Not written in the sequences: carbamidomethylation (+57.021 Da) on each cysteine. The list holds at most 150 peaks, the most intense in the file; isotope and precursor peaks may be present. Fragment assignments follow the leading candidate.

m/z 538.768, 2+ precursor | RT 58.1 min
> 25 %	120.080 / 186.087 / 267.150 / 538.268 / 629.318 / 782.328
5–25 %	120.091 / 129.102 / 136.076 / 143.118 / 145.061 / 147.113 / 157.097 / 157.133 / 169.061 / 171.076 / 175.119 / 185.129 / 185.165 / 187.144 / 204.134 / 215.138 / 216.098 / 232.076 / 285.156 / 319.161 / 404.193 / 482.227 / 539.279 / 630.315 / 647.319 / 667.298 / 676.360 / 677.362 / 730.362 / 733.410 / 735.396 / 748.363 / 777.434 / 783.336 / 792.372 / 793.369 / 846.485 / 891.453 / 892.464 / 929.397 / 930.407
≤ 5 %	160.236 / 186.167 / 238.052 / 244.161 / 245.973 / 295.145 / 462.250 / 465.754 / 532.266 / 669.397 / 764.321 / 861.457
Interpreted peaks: 175.119 y1 +R, 532.266 y4 +WGN, 629.318 y5 +P, 792.372 y6 +Y, 891.453 y7 +V, 186.087 b2 +GQ, 285.156 b3 +V, 169.061 b2-NH3, 267.150 b3-H2O, 136.076 imm(Y), 793.369 y6 iso1, 892.464 y7 iso1
Assignment: GQVYPWGNR, very high
Monoisotopic mass: 1075.5199 Da
Explained intensity: 30%
Bonds covered: 5 of 8
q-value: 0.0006
Observed mass: 1075.521 Da
Residues the ladder does not order: G1-Q2, W6-N8
Probably mixed in: FFDANYDGK, 2+, precursor 538.74. Ions: 147.113 y1, 204.134 y2, 295.145 b2, 319.161 y3, 482.227 y4, 782.328 y7, 929.397 y8

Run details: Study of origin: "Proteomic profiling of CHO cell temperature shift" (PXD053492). The sample originates from Cricetulus griseus. Protease for the digest: trypsin. Instrument = Orbitrap Eclipse; fragmentation = HCD.